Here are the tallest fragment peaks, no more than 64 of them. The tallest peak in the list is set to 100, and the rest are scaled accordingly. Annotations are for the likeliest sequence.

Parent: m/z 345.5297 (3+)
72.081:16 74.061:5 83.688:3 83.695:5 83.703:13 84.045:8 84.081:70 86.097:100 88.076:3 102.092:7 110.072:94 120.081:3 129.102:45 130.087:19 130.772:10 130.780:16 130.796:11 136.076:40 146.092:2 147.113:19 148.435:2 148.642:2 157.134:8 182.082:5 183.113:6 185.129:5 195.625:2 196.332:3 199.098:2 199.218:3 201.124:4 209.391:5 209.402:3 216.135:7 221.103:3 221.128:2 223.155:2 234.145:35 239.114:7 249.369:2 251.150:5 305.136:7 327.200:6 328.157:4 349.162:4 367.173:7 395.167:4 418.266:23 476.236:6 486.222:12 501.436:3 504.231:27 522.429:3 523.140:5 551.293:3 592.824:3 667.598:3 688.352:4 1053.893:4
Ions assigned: 147.113 [y(1) +K] | 74.061 [y(1)²⁺] | 234.145 [y(2) +S] | 418.266 [y(4) +AI] | 239.114 [b(2) +HT] | 367.173 [b(3) +Q] | 504.231 [b(4) +H] | 688.352 [b(6) +LA] | 129.102 [y(1)-H2O] | 130.087 [y(1)-NH3] | 216.135 [y(2)-H2O] | 201.124 [y(4)-NH3²⁺] | 221.103 [b(2)-H2O] | 349.162 [b(3)-H2O] | 486.222 [b(4)-H2O] | 476.236 [a(4)] | 157.134 [internal LA-CO] | 185.129 [internal LA] | 223.155 [internal HL-CO] | 251.150 [internal HL] | 84.045 [imm(Q-NH3)] | 84.081 [imm(K-NH3)] | 86.097 [imm(L/I)] | 110.072 [imm(H)]
Plausible peptides: {"HTQHLAISK": "99%"}
Modified residues: none
Intensity explained: 71%
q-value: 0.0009
Protein: Trimeric intracellular cation channel type B (TMEM38B, Q9NVV0)
Residues: 197-205
Precursor neutral mass: 1033.567 Da
Order not shown by the fragments: H1-T2

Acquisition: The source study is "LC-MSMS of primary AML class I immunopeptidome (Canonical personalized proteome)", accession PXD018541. organism=Homo sapiens. The sample: material: leukemic blasts; clinical group: acute myeloid leukemia; extract: MHC class I peptides. Note that the peptides were measured with no protease digestion. Note that the instrument was Q Exactive HF.